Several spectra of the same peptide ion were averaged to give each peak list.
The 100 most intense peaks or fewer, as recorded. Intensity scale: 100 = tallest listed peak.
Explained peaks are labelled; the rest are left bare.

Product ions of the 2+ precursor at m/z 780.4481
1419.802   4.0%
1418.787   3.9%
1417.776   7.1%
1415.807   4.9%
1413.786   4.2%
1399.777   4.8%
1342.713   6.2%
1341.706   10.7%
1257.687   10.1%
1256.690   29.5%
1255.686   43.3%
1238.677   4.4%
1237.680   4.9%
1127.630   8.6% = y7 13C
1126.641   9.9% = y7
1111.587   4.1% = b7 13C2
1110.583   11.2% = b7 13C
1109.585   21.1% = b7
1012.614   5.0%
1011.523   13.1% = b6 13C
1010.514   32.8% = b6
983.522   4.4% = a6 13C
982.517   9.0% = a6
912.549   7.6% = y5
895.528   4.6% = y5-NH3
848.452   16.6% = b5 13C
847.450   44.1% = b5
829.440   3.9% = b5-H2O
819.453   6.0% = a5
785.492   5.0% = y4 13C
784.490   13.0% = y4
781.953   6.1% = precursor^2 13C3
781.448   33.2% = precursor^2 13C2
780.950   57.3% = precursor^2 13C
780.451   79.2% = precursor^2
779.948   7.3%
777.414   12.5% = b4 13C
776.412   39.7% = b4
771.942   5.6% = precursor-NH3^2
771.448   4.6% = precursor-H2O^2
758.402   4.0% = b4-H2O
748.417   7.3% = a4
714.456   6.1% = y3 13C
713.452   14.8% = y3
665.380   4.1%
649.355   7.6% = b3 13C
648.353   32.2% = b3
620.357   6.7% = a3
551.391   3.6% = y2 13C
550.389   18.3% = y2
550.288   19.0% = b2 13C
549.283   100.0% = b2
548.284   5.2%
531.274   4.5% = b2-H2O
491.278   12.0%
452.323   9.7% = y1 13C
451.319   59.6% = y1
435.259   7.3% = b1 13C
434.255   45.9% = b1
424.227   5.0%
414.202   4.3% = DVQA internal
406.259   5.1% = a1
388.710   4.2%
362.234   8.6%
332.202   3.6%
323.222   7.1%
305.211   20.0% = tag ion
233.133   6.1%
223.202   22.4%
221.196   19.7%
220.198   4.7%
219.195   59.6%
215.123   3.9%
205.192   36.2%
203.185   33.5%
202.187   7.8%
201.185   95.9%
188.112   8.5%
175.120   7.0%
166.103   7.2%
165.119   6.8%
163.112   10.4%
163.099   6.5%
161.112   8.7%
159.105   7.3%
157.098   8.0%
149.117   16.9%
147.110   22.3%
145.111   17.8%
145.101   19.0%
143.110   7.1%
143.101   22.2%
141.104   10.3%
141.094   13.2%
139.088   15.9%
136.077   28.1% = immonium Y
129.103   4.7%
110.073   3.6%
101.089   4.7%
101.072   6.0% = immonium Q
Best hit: [iTRAQ8plex]-EDVQAYVK[iTRAQ8plex]
Probability correct: 99%
Modifications: an iTRAQ 8-plex tag on the N-terminus and an iTRAQ 8-plex tag on K8; Explained intensity: 55%; Bond coverage: 7 of 7; Order not fixed by the main ion series: none

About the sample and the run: Sample source (organism): Escherichia coli. Method used for fragmentation: HCD.